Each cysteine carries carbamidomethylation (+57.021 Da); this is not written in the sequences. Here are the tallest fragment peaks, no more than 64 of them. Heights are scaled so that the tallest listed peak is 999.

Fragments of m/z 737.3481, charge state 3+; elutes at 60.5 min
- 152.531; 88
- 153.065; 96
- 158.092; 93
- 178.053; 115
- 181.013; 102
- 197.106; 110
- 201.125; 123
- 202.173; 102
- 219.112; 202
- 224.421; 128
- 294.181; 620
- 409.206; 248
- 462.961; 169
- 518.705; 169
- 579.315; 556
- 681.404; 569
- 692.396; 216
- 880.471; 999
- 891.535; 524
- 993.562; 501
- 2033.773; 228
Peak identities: 219.112 b2, 294.181 y2, 409.206 y3, 579.315 y5, 692.396 y6, 880.471 y8, 993.562 y9
Sequence: FAEDNFNN(deam)TYISTIGIDFK
How sure: less likely
Next best: FAEDNFN(deam)NTYISTIGIDFK - less likely; FAEDN(deam)FNNTYISTIGIDFK - less likely
Source protein: Ras-related protein Rab-13 (RAB13, P51153)
Position in protein: 28-46

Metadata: The sample material stems from Homo sapiens. Recorded for this sample: material: extracellular vesicles from monocyte-derived macrophages. The protein sample was treated with trypsin for digestion. The fragmentation method was HCD.